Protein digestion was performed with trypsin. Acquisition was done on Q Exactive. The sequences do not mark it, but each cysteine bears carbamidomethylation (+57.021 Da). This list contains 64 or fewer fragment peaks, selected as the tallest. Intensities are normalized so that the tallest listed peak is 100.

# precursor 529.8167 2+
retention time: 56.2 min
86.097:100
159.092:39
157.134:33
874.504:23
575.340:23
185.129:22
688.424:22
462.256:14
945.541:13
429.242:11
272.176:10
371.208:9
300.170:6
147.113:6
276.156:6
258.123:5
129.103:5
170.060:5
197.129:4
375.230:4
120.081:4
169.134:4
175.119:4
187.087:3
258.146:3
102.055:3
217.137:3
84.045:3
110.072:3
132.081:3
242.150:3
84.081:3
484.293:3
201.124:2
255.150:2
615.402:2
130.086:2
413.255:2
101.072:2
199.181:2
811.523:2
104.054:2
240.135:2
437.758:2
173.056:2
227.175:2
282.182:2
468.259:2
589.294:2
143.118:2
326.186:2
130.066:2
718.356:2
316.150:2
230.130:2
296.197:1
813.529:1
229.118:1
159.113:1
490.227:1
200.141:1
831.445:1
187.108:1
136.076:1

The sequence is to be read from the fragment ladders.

In neutral form, the 2+ precursor at m/z 529.8167 has a mass of 1057.619 Da.

From a start of water plus a proton (19.018), the y ions read from the C-terminal end:
y1 147.113: +128.095 = K
y2 276.156: +129.043 = E
y4 462.256: +186.100 = a gap, perhaps S + V
y5 575.340: +113.084 = L/I
y6 688.424: +113.084 = L/I
y7 874.504: +186.080 = W
y8 945.541: +71.037 = A
Intact peptide (MH+) less the final y ion: 113.09 = L/I

Reading from the N-terminal end, the b series starts at a proton (1.007):
b2 185.129: +184.122 = a gap, perhaps A + L/I
b3 371.208: +186.079 = W
b4 484.293: +113.085 = L/I

Together the steps give LAWLL[gap 186.100]EK, with each open stretch written as its mass. L stands for leucine or isoleucine, which have the same mass.

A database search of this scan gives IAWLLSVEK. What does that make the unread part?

The gap of 186.100 is SV, calculated 186.100.
Peptide mass: 1057.617 Da (calculated).

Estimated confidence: 99%
Ions assigned:
- 84.045: immonium E-H2O
- 84.081: immonium K-NH3
- 86.097: immonium L/I
- 102.055: immonium E
- 129.103: y(1)-H2O
- 130.086: y(1)-NH3
- 147.113: y(1)
- 157.134: a(2)
- 159.092: immonium W
- 159.113: internal-SV-CO
- 185.129: b(2)
- 187.108: internal-SV
- 199.181: internal-LL-CO
- 201.124: internal-LS
- 227.175: internal-LL
- 229.118: internal-VE
- 230.130: internal-AW-CO
- 258.123: internal-AW
- 258.146: y(2)-H2O
- 272.176: internal-WL-CO
- 276.156: y(2)
- 300.170: internal-WL
- 316.150: internal-SVE
- 371.208: b(3)
- 413.255: internal-WLL
- 429.242: y(7)-NH3(2+)
- 437.758: y(7)(2+)
- 462.256: y(4)
- 484.293: b(4)
- 575.340: y(5)
- 688.424: y(6)
- 874.504: y(7)
- 945.541: y(8)